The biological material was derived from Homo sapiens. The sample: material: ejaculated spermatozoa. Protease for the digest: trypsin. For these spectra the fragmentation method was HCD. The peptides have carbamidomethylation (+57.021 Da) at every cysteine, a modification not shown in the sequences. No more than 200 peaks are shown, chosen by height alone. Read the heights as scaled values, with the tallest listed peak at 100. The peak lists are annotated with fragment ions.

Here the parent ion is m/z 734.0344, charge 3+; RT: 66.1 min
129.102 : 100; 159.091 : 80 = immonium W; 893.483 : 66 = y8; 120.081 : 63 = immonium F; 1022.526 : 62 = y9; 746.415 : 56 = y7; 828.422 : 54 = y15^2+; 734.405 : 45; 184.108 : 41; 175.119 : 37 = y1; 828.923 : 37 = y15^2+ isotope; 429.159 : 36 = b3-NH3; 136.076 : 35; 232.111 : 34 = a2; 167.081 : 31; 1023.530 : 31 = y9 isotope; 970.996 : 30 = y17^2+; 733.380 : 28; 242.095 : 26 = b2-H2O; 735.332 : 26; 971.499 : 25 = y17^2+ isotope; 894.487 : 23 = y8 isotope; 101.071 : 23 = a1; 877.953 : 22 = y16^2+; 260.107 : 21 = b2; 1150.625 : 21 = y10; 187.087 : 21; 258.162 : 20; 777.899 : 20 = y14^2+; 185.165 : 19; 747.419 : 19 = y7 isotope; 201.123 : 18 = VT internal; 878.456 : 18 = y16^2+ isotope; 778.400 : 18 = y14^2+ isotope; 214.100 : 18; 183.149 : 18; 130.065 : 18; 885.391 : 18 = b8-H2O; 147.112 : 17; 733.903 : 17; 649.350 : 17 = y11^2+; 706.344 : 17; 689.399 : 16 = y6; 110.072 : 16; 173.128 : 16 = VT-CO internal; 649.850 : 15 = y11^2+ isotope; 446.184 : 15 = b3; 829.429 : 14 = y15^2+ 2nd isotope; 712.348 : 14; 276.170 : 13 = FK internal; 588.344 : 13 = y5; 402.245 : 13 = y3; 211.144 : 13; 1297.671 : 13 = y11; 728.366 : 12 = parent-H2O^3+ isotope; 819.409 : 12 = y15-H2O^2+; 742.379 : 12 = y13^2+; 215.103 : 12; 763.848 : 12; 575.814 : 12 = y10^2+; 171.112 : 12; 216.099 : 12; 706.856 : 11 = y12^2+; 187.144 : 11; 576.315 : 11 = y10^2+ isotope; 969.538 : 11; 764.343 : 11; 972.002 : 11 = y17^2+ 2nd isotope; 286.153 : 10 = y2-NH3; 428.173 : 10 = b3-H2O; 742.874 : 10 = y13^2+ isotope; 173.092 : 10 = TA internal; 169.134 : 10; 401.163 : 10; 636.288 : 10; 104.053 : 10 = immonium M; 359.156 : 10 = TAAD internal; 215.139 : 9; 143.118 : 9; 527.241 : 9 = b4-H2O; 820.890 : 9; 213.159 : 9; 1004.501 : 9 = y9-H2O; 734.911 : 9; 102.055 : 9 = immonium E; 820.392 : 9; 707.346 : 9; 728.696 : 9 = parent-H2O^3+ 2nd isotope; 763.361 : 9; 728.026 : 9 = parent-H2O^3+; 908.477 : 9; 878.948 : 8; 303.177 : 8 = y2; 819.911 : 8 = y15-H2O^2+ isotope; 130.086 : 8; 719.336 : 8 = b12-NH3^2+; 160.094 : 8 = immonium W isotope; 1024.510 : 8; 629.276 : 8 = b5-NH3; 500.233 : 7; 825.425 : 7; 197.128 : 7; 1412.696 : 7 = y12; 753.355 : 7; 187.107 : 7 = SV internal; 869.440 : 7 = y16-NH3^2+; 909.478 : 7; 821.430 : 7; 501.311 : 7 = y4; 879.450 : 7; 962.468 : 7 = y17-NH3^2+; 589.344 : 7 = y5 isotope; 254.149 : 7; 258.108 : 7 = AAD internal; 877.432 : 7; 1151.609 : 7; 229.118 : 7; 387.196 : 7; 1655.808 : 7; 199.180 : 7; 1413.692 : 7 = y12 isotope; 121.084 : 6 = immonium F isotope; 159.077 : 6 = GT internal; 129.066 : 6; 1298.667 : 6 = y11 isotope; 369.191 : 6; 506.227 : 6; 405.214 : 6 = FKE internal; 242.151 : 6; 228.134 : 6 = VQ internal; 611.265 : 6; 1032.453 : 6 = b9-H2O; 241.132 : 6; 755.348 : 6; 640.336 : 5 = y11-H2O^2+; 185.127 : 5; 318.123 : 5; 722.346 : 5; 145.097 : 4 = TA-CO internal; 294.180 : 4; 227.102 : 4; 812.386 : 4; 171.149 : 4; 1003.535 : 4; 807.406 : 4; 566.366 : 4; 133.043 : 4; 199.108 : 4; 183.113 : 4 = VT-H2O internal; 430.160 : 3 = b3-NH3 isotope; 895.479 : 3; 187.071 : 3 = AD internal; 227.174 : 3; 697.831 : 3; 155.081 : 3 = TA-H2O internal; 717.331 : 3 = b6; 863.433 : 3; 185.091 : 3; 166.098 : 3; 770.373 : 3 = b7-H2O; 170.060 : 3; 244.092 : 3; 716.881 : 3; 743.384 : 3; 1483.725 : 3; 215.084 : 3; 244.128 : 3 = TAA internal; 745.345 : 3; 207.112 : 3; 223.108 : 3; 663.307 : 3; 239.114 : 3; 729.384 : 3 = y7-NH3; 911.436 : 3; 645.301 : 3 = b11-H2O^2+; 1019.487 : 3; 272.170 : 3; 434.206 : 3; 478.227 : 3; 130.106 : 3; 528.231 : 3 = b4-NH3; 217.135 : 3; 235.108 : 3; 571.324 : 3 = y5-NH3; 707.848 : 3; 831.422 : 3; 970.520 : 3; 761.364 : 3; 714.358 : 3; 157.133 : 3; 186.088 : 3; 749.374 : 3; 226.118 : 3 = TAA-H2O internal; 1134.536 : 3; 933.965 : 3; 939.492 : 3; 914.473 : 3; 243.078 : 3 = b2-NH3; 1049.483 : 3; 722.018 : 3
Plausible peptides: {"QMWVTAADFKEFGTSVVQR": "99%"}
PTMs: none
Formula: C99H150N26O29S
Precursor error: +1.4 ppm
Matched intensity: 57%
Cleavages seen: 17 of 18
Protein match: Actin-related protein T2 (ACTRT2, Q8TDY3)
Protein positions: 356-374
Stretches of unproven order: Q1-M2